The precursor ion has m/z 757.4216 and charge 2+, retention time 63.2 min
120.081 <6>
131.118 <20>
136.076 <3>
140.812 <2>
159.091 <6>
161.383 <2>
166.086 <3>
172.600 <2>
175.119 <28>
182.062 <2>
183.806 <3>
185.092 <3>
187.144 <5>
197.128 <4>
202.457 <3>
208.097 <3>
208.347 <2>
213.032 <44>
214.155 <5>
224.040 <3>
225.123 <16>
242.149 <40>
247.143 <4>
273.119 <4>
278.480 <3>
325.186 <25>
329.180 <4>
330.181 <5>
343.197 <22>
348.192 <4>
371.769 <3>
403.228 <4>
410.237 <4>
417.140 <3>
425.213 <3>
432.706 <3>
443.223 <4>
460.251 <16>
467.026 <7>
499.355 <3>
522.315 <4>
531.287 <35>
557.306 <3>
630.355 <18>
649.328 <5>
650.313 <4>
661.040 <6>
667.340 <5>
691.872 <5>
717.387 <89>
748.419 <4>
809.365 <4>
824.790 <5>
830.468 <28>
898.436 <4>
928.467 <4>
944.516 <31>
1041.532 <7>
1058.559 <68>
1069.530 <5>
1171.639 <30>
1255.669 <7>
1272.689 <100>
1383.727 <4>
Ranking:
  IQTLNNISVAGLDR (confidence 0.99)
Modified residues: none; Formula: C64H112N20O22; Matched intensity: 75%; Neutral mass: 1512.829 Da
Peak assignments:
  175.12 y1+
  214.16 a2+
  225.12 b2-NH3+
  242.15 b2+
  273.12 y2-NH3+
  325.19 b3-H2O+
  329.18 int TLN
  343.20 b3+
  403.23 y3+
  443.22 y4-NH3+
  460.25 y4+
  531.29 y5+
  630.36 y6+
  667.34 b6-NH3+
  691.87 y13-H2O++
  717.39 y7+
  748.42 parent-H2O++
  830.47 y8+
  944.52 y9+
  1041.53 y10-NH3+
  1058.56 y10+
  1171.64 y11+
  1255.67 y12-NH3+
  1272.69 y12+
  1383.73 y13-NH3+

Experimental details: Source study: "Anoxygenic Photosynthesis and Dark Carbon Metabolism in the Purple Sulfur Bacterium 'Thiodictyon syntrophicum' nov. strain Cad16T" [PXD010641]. Species of origin: Candidatus Thiodictyon syntrophicum str. Cad16. Recorded for this sample: strain: Cad16T; genome: GCA_002813775.1; material: cells from in situ dialysis bag culture; medium: autotrophic Pfennig's medium II; setting: Lake Cadagno chemocline, in situ. Proteins were proteolysed with trypsin. Acquired on Q Exactive with HCD.